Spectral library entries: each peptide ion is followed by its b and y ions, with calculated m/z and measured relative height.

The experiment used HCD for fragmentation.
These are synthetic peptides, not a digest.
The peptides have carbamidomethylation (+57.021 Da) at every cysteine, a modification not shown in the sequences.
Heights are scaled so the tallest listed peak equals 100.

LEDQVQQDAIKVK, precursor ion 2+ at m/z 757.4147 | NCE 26
147.113	29	y1
243.134	36	b2
246.181	34	y2
358.161	17	b3
374.276	51	y3
486.219	32	b4
487.360	12	y4
514.809	2	y9++
558.397	23	y5
578.838	40	y10++
585.288	31	b5
634.828	2	b11++
636.351	100	y11++
673.424	22	y6
684.362	11	b12++
700.873	31	y12++
713.346	12	b6
801.483	35	y7
841.405	6	b7
929.541	90	y8
956.432	12	b8
1027.469	14	b9
1028.610	39	y9
1140.553	21	b10
1156.668	11	y10
1268.648	4	b11
1271.695	28	y11
1367.717	18	b12

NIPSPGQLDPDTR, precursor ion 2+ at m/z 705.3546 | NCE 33
175.119	3	y1
228.134	15	b2
276.167	71	y2
325.187	2	b3
391.194	1	y3
412.219	1	b4
422.712	2	y7++
451.222	1	y8++
488.246	71	y4
499.749	100	y9++
543.265	13	y10++
591.791	34	y11++
603.273	12	y5
694.352	1	b7
716.357	13	y6
844.416	5	y7
901.437	12	y8
998.490	29	y9
1085.522	7	y10
1182.575	44	y11

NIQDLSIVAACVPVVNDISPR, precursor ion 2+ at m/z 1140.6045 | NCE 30
175.119	6	y1
228.134	16	b2
272.172	16	y2
356.193	10	b3
359.204	14	y3
471.220	34	b4
472.288	28	y4
584.304	21	b5
671.336	18	b6
701.358	11	y6
800.426	6	y7
883.488	11	b8
954.525	4	b9
996.547	100	y9
1095.616	29	y10
1255.646	60	y11
1326.683	61	y12
1397.721	74	y13
1496.789	59	y14
1609.873	12	y15
1696.905	13	y16

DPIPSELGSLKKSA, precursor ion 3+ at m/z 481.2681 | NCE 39
177.087	15	y2
213.087	100	b2
273.684	1	y5++
305.182	32	y3
317.200	3	y6++
326.171	18	b3
345.711	4	y7++
402.253	7	y8++
423.224	1	b4
433.277	24	y4
466.774	3	y9++
510.290	10	y10++
546.361	7	y5
558.817	31	y11++
633.393	5	y6
690.414	26	y7
803.499	13	y8
932.541	8	y9
1019.573	16	y10
1116.626	1	y11

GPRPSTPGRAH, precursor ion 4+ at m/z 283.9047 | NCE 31
147.417	3	y4+++
155.081	9	b2
156.077	50	y1
156.095	15	b3++
220.622	10	y4++
227.114	13	y2
248.137	4	b5++
269.148	93	y5++
274.812	6	y8+++
311.183	61	b3
319.672	3	y6++
326.846	9	y9+++
383.215	14	y3
440.236	95	y4
495.267	21	b5
537.289	100	y5
538.291	24	y10++
725.369	8	y7